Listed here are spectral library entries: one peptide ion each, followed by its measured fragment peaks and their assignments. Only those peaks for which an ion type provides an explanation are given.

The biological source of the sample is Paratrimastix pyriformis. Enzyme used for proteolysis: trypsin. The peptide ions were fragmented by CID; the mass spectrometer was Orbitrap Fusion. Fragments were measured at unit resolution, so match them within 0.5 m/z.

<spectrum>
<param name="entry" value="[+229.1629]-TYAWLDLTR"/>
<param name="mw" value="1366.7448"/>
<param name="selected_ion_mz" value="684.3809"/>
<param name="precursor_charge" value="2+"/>
<masses>259.1 331.2 372.2 389.3 487.3 494.2 504.3 565.2 566.3 617.3 675.3 751.4 803.4 864.5 874.5 961.5 979.6 1037.6 1092.7 1193.7</masses>
<heights>3 10 3 58 4 9 5 18 3 5 29 14 10 13 11 3 100 18 9 10</heights>
<label>"y2-NH3" "b1" "y3-NH3" "y3" "y4-NH3" "b2" "y4" "b3" "b3 M+1" "y5" "precursor-H2O 2+" "b4" "y6" "b5" "y7" "b6-H2O" "b6" "y8" "b7" "b8"</label>
</spectrum>
Reliability: 0.99

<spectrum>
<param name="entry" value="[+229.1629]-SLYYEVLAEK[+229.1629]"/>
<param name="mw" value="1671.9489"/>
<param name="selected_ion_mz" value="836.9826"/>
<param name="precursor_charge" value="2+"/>
<masses>376.3 402.4 505.4 565.5 576.4 756.5 885.5 917.5 984.4 1080.6 1097.6 1243.7 1297.8</masses>
<heights>100 28 33 33 75 52 70 31 38 57 58 67 37</heights>
<label>"y1" "a2" "y2" "a3" "y3" "b4" "b5" "y6" "b6" "y7" "b7" "y8" "b9"</label>
</spectrum>
Reliability: 0.99

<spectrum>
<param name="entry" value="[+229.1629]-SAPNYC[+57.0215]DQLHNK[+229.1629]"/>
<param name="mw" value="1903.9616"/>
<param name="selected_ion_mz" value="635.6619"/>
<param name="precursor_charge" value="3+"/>
<masses>314.3 317.1 370.8 376.2 381.8 388.3 434.9 461.9 473.3 490.2 491.3 519.3 599.3 600.4 627.2 628.2 629.8 653.9 699.3 708.3 759.4 762.3 763.4 765.8 1037.4 1038.5 1165.5 1166.5 1278.6 1279.4</masses>
<heights>41 7 6 30 18 24 11 11 11 88 15 12 31 9 100 16 46 6 7 38 15 36 8 20 32 10 18 6 26 9</heights>
<label>"y3 2+" "b1" "y4 2+" "y1" "y7 3+ or b5 2+" "b2" "y5 2+" "b6 2+" "y2-NH3" "y2" "y2 M+1" "b7 2+" "b4" "b4 M+1" "y3" "y3 M+1" "precursor-H2O 3+" "y8 2+" "b10-H2O 2+" "b10 2+" "y10 2+" "b5" "b5 M+1" "b11 2+" "b7" "b7 M+1" "b8" "b8 M+1" "b9" "b9 M+1"</label>
</spectrum>
Reliability: 0.99

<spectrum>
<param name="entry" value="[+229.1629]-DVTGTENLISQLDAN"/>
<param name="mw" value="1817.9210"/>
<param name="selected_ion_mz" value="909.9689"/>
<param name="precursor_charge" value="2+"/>
<masses>319.1 345.2 432.2 444.1 629.3 647.3 648.2 742.4 760.3 832.4 946.4 987.4 1059.6 1172.7 1259.8 1260.8 1387.7 1500.8</masses>
<heights>6 7 21 19 10 75 24 12 12 7 8 6 20 100 13 11 10 6</heights>
<label>"y3" "b1" "y4" "b2" "y6-H2O" "y6" "y6 M+1" "y7-H2O" "y7" "b6" "b7" "y9" "b8" "b9" "b10" "b10 M+1" "b11" "b12"</label>
</spectrum>
Reliability: 0.99